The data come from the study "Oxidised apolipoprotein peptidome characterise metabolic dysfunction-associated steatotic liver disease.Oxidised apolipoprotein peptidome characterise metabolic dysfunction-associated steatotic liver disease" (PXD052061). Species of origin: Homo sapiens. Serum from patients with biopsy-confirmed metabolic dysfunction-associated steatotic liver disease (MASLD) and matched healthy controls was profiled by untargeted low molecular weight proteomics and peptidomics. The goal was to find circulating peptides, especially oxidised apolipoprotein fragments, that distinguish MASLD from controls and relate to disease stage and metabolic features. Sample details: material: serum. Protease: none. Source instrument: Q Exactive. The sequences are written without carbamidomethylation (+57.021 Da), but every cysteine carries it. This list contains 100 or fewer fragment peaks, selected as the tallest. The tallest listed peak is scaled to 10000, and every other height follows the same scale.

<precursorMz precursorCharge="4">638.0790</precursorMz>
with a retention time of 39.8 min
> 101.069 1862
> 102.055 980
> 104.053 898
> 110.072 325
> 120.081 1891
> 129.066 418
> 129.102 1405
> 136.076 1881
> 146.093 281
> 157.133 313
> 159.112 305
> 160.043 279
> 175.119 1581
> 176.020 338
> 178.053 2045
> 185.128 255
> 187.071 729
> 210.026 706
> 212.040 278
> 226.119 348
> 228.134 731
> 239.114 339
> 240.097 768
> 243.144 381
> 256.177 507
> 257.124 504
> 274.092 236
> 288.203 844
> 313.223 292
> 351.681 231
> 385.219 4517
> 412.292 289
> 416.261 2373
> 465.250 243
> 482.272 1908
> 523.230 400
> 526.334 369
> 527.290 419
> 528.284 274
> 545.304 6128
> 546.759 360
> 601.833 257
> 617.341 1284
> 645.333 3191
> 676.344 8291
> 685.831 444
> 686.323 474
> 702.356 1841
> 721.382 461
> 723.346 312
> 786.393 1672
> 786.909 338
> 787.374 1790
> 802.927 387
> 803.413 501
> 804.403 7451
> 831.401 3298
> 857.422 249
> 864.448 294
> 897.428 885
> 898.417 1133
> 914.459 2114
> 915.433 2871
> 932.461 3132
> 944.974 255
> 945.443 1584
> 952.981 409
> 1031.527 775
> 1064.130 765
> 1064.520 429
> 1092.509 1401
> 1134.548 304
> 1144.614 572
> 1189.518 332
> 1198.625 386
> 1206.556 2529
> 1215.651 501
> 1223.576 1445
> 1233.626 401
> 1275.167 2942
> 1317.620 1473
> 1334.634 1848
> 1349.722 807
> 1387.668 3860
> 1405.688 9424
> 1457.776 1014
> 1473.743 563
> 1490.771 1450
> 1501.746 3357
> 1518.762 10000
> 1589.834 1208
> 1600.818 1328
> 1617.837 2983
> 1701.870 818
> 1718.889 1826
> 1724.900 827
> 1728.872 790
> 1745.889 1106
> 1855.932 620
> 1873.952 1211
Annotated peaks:
| m/z | ion |
|---|---|
| 175.119 | y1 +R |
| 288.203 | y2 +L |
| 416.261 | y3 +Q |
| 545.304 | y4 +E |
| 676.344 | y5 +M |
| 804.403 | y6 +Q |
| 932.461 | y7 +Q |
| 1031.527 | y8 +V |
| 1144.614 | y9 +L |
| 1215.651 | y10 +A |
| 1457.776 | y12 +NK |
| 802.927 | y13²⁺ +F |
| 1718.889 | y14 +N |
| 952.981 | y16²⁺ +GE |
| 256.177 | b2 +RV |
| 385.219 | b3 +E |
| 482.272 | b4 +P |
| 645.333 | b5 +Y |
| 702.356 | b6 +G |
| 351.681 | b6²⁺ |
| 831.401 | b7 +E |
| 945.443 | b8 +N |
| 1092.509 | b9 +F |
| 546.759 | b9²⁺ |
| 1206.556 | b10 +N |
| 1405.688 | b12 +KA |
| 1518.762 | b13 +L |
| 1617.837 | b14 +V |
| 1745.889 | b15 +Q |
| 1873.952 | b16 +Q |
| 527.290 | y4-H2O |
| 786.393 | y6-H2O |
| 787.374 | y6-NH3 |
| 914.459 | y7-H2O |
| 915.433 | y7-NH3 |
| 1198.625 | y10-NH3 |
| 1701.870 | y14-NH3 |
| 120.081 | b2-NH3²⁺ |
| 465.250 | b4-NH3 |
| 1189.518 | b10-NH3 |
| 1317.620 | b11-NH3 |
| 1387.668 | b12-H2O |
| 1501.746 | b13-NH3 |
| 1600.818 | b14-NH3 |
| 1728.872 | b15-NH3 |
| 864.448 | b15-H2O²⁺ |
| 1855.932 | b16-H2O |
| 617.341 | a5 |
| 1064.520 | a9 |
| 1490.771 | a13 |
| 1589.834 | a14 |
| 157.133 | int AL-CO |
| 185.128 | int AL |
| 187.071 | int GE |
| 228.134 | int VQ |
| 243.144 | int NK |
| 257.124 | int QQ |
| 313.223 | int KAL |
| 412.292 | int KALV |
| 102.055 | imm(E) |
| 104.053 | imm(M) |
| 136.076 | imm(Y) |
Putative IDs: {"RVEPYGENFNKALVQQMEQLR": "99%"}
Calculated mass: 2548.2856 Da
Matched intensity: 82%
Cleavages seen: 19 of 20
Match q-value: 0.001